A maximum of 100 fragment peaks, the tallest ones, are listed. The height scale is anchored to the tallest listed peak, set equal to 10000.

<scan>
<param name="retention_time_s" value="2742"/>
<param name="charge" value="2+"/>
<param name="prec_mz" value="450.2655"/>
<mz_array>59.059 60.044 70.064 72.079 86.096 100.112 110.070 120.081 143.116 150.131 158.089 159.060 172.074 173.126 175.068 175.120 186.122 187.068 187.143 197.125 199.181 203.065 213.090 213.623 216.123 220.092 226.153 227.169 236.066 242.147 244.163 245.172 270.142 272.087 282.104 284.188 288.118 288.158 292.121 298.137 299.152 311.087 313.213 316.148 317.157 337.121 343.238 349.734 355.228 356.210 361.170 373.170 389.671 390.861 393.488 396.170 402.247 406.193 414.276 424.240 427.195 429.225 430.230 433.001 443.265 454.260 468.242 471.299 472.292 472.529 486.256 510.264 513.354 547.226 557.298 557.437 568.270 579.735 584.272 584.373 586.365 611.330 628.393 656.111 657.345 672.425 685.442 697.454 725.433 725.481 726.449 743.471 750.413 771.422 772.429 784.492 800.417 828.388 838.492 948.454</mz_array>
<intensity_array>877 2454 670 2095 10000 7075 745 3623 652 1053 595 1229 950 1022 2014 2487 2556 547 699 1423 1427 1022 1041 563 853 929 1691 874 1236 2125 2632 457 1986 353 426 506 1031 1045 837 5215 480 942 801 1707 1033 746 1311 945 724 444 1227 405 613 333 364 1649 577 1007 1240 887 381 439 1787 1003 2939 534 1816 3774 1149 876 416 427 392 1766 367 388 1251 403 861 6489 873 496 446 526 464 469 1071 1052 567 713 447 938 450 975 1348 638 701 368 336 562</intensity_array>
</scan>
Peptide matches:
1) DSIIGAVPK (very high)
Modifications: none | Calculated monoisotopic mass: 898.5124 Da | Precursor mass error: +4.5 ppm | Matched intensity: 38% | Bonds covered: 7 of 8 | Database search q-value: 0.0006 | Source protein: Thioredoxin M4 (L484_002920, W9QYV9) | Location: 168-176 | Order not fixed by the main ion series: P8-K9
Annotation: y(2) = 244.163 | y(3) = 343.238 | y(4) = 414.276 | y(5) = 471.299 | y(6) = 584.373 | y(7) = 697.454 | y(8) = 784.492 | b(2) = 203.065 | b(3) = 316.148 | b(5) = 486.256 | b(6) = 557.298 | y(2)-18 = 226.153 | y(5)-17 = 454.260 | b(3)-18 = 298.137 | b(5)-18 = 468.242 | a(2) = 175.068 | a(3) = 288.158 | imm(S) = 60.044 | imm(P) = 70.064 | imm(V) = 72.079 | imm(L/I) = 86.096

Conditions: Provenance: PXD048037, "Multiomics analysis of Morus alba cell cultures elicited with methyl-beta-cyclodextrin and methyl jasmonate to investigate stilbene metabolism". Species sampled: Morus alba. Protease for the digest: trypsin. MS/MS on 6550 iFunnel Q-TOF LC/MS, fragmentation by CID.